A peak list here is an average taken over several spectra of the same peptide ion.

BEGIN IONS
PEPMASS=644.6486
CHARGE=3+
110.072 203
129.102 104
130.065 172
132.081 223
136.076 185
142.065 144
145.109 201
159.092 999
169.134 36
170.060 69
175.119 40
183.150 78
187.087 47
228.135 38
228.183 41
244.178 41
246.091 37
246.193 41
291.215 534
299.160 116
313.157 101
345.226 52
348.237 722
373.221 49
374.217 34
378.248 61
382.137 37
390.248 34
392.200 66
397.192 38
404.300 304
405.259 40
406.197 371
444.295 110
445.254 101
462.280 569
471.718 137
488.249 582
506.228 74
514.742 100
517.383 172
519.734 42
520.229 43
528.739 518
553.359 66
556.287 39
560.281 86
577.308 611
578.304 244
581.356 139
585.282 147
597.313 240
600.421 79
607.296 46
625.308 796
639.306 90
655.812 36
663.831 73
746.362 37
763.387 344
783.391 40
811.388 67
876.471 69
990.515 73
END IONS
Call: (+144.10)-VEDHWMNLWDNGK(+144.10) (99%)
Molecular formula: C81[13C]6H126N22[15N]2O24S
Calculated monoisotopic mass: 1930.9240 Da
Explained intensity: 74%
Backbone bonds with an ion: 12 of 12
Protein's organism: Plasmodium falciparum
Assigned peaks:
291.215 → y1
348.237 → y2
462.280 → y3
577.308 → y4
763.387 → y5
876.471 → y6
990.515 → y7
244.178 → b1
373.221 → b2
488.249 → b3
625.308 → b4
313.157 → b4²⁺
811.388 → b5
406.197 → b5²⁺
471.718 → b6²⁺
528.739 → b7²⁺
585.282 → b8²⁺
445.254 → y3-NH3
560.281 → y4-NH3
746.362 → y5-NH3
607.296 → b4-H2O
397.192 → b5-H2O²⁺
519.734 → b7-H2O²⁺
520.229 → b7-NH3²⁺
345.226 → a2
597.313 → a4
783.391 → a5
228.135 → int NL
246.091 → int MN
382.137 → int EDH
110.072 → H immonium
159.092 → W immonium
145.109 → intact tag
578.304 → y4 M+1

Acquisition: The sample was sourced from Plasmodium falciparum. Ion dissociation was performed by HCD.